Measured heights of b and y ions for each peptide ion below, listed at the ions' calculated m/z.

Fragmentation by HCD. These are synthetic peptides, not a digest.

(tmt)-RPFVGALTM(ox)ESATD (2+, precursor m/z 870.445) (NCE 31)
134.045; 20 [y1]
235.092; 450 [y2]
306.130; 50 [y3]
386.271; 370 [b1]
393.162; 30 [y4]
485.805; 130 [b7²⁺]
522.204; 20 [y5]
536.329; 260 [b8²⁺]
609.847; 200 [b9²⁺]
630.393; 60 [b3]
669.240; 20 [y6]
674.368; 669 [b10²⁺]
717.884; 999 [b11²⁺]
729.461; 130 [b4]
753.403; 739 [b12²⁺]
770.287; 30 [y7]
786.482; 60 [b5]
803.927; 529 [b13²⁺]
857.519; 120 [b6]
970.604; 160 [b7]
1071.651; 130 [b8]
1218.687; 50 [b9]
1347.729; 60 [b10]
1354.620; 30 [y13]
1434.761; 30 [b11]
1505.798; 40 [b12]

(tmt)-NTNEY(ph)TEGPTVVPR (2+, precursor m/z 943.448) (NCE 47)
175.119; 739 [y1]
272.172; 999 [y2]
344.213; 699 [b1]
371.240; 260 [y3]
445.261; 280 [b2]
470.309; 150 [y4]
559.304; 280 [b3]
571.356; 20 [y5]
668.409; 120 [y6]
688.346; 500 [b4]
725.430; 420 [y7]
854.473; 60 [y8]
931.376; 120 [b5]
955.521; 50 [y9]
1032.424; 60 [b6]
1161.466; 60 [b7]
1218.488; 90 [b8]

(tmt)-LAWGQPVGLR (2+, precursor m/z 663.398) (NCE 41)
175.119; 929 [y1]
271.176; 100 [y5²⁺]
288.203; 40 [y2]
343.254; 899 [b1]
345.224; 130 [y3]
414.291; 809 [b2]
444.293; 30 [y4]
541.346; 380 [y5]
600.371; 390 [b3]
657.392; 519 [b4]
669.404; 50 [y6]
726.426; 340 [y7]
785.451; 999 [b5]
912.505; 350 [y8]
981.572; 70 [b7]
983.542; 609 [y9]
1038.593; 100 [b8]

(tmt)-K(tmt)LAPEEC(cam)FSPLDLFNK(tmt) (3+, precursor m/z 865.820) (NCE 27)
376.276; 70 [y1]
386.278; 60 [b3²⁺]
490.319; 80 [y2]
499.326; 30 [b5²⁺]
538.321; 130 [y7²⁺]
563.847; 40 [b6²⁺]
581.837; 40 [y8²⁺]
637.387; 120 [y3]
643.863; 90 [b7²⁺]
717.397; 150 [b8²⁺]
750.471; 80 [y4]
760.913; 310 [b9²⁺]
771.549; 40 [b3]
865.498; 100 [y5]
865.981; 999 [b11²⁺]
912.956; 20 [y13²⁺]
923.495; 160 [b12²⁺]
978.582; 20 [y6]
980.037; 80 [b13²⁺]
1053.571; 20 [b14²⁺]
1075.635; 180 [y7]
1110.592; 20 [b15²⁺]
1126.687; 20 [b6]
1162.667; 70 [y8]
1286.718; 20 [b7]
1309.735; 20 [y9]
1433.786; 20 [b8]
1520.818; 40 [b9]